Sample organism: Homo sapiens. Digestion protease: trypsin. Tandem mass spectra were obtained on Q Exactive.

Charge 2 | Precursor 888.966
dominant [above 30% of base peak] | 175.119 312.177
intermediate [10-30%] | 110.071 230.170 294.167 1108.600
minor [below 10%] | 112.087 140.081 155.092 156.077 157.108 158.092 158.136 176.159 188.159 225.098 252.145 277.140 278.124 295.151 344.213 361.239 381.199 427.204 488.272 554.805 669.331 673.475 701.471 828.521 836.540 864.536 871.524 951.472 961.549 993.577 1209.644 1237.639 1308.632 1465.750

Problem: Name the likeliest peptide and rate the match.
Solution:
1. [TMT6plex]-NK[TMT6plex]YEDEIN[Deamidated]HR, probability 99%

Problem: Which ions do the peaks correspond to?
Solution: 312.177 (y_2+) | 175.119 (y_1+) | 230.170 (whole tag) | 110.071 (immonium H) | 1108.600 (b_5+) | 294.167 (y_2-H2O+) | 1465.750 (b_8+) | 295.151 (y_2-NH3+) | 1237.639 (b_6+) | 157.108 (y_1-H2O+) | 158.092 (y_1-NH3+) | 344.213 (b_1+) | 701.471 (b_2+) | 673.475 (a_2+) | 993.577 (b_4+) | 427.204 (y_3+) | 1209.644 (a_6+) | 864.536 (b_3+) | 669.331 (y_5+) | 836.540 (a_3+) | 112.087 (immonium R-NH3) | 554.805 (b_5++)

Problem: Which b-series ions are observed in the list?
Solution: b1, b2, b3, b4, b5, b6 and b8.

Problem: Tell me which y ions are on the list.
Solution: y1, y2, y3 and y5.

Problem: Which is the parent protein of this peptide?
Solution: Keratin, type II cytoskeletal 7 (KRT7, P08729), residues 178 to 187.

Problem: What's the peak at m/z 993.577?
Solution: For m/z 993.577, the assignment is b_4+: the first 4 residues (NKYE), charge 1+.